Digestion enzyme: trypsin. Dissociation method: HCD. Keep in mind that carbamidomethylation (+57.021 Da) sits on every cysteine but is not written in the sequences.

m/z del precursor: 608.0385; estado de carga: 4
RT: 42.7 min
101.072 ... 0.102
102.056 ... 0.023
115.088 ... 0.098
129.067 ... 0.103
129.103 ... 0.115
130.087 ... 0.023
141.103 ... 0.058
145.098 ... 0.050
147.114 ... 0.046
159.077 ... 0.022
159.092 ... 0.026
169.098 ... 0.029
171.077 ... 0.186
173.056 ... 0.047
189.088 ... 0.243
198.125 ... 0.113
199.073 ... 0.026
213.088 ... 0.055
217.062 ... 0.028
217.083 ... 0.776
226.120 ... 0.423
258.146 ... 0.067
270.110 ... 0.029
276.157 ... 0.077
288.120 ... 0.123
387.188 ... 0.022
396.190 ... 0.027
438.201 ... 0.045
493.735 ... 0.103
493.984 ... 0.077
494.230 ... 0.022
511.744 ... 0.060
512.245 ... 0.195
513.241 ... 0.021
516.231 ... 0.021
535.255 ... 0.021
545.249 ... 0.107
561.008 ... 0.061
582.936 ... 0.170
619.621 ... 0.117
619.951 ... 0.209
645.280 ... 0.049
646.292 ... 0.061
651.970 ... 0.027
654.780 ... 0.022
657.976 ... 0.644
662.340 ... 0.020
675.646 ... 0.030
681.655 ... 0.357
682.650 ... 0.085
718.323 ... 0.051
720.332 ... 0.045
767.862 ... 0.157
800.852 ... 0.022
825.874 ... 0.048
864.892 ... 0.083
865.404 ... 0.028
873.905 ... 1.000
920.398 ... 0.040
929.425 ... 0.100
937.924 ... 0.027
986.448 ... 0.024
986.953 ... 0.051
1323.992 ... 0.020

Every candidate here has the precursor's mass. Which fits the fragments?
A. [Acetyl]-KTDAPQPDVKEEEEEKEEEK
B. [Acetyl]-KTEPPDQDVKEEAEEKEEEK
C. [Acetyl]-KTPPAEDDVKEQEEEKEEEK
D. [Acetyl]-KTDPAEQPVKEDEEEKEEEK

A

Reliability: 85%
Competing matches: K[Acetyl]TDAPQPDVKEEEEEKEEEK | 15%
Interpreted peaks (best match):
* 873.91 = y14(2+)
* 217.08 = internal TD
* 657.98 = y16(3+)
* 226.12 = internal PQ
* 681.66 = y17(3+)
* 189.09 = internal TD-CO
* 512.25 = y12(3+)
* 582.94 = y14(3+)
* 767.86 = y12(2+)
* 288.12 = internal TDA
* 129.10 = y1-H2O
* 198.13 = internal PQ-CO
* 101.07 = imm Q
* 929.43 = y15-NH3(2+)
* 864.89 = y14-H2O(2+)
* 276.16 = y2
* 258.15 = y2-H2O
* 141.10 = internal AP-CO
* 213.09 = internal PD
* 986.95 = y16(2+) 13C
* 718.32 = y11(2+)
* 645.28 = y10-H2O(2+)
* 147.11 = y1
* 438.20 = internal PQPD
* 675.65 = b17(3+)
* 270.11 = internal TDA-H2O
* 169.10 = internal AP
* 396.19 = y6(2+)
* 937.92 = y15(2+)
* 199.07 = internal TD-H2O
* 986.45 = y16(2+)
* 102.06 = imm E
* 130.09 = y1-NH3
* 387.19 = b3
* 516.23 = y4-H2O
* 662.34 = y5